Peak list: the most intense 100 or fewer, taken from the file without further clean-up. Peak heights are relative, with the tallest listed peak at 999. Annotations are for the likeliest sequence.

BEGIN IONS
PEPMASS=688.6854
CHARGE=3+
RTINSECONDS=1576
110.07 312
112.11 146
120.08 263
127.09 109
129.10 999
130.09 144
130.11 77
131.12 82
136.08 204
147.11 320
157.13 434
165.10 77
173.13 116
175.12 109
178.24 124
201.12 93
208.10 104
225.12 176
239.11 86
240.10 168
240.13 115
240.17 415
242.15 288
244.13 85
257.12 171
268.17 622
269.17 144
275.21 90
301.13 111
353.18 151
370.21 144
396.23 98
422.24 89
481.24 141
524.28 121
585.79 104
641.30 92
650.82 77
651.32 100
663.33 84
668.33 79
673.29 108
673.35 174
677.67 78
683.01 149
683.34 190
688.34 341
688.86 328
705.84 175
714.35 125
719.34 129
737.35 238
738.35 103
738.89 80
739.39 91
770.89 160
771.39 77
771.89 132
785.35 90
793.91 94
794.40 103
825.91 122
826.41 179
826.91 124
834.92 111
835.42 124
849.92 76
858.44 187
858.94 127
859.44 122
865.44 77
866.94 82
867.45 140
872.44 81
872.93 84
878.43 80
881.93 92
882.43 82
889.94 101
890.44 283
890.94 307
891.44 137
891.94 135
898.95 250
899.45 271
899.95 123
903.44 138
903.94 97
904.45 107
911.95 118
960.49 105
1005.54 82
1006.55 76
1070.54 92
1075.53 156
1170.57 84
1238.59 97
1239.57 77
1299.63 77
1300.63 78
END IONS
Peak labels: 147.11 (y1), 275.21 (y2), 422.24 (y3), 737.35 (y6), 865.44 (y7), 1170.57 (y10), 585.79 (y10 2+), 1299.63 (y11), 714.35 (y12 2+), 770.89 (y13 2+), 834.92 (y14 2+), 898.95 (y15 2+), 268.17 (b2), 396.23 (b3), 524.28 (b4), 129.10 (y1-H2O), 130.09 (y1-NH3), 673.35 (y6-CH4SO), 719.34 (y6-H2O), 1005.54 (y9-CH4SO), 705.84 (y12-NH3 2+), 738.89 (y13-CH4SO 2+), 825.91 (y14-H2O 2+), 826.41 (y14-NH3 2+), 866.94 (y15-CH4SO 2+), 889.94 (y15-H2O 2+), 890.44 (y15-NH3 2+), 112.11 (a1), 240.17 (a2), 683.01 (parent-NH3 3+), 370.21 (internal-QQL), 120.08 (immonium F), 130.11 (y1-H2O 13C), 269.17 (b2 13C), 683.34 (parent-NH3 3+ 13C), 738.35 (y6 13C), 739.39 (y13-CH4SO 2+ 13C), 771.39 (y13 2+ 13C), 771.89 (y13 2+ 13C2), 826.91 (y14-NH3 2+ 13C), 835.42 (y14 2+ 13C), 867.45 (y15-CH4SO 2+ 13C), 890.94 (y15-NH3 2+ 13C), 891.44 (y15-NH3 2+ 13C2), 891.94 (y15-NH3 2+ 13C3), 899.45 (y15 2+ 13C), 899.95 (y15 2+ 13C2), 1006.55 (y9-CH4SO 13C), 1300.63 (y11 13C)
Best candidate: (+26.02)-LQQQLQETGFKGEEM(+15.99)KK
Assignment confidence: 60%
Other candidates: other [40%]
Observed mass: 2063.034 Da

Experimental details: The sample originates from Prevotella intermedia ATCC 25611 = DSM 20706. Digest: trypsin. The peptides were measured on Orbitrap Fusion Lumos.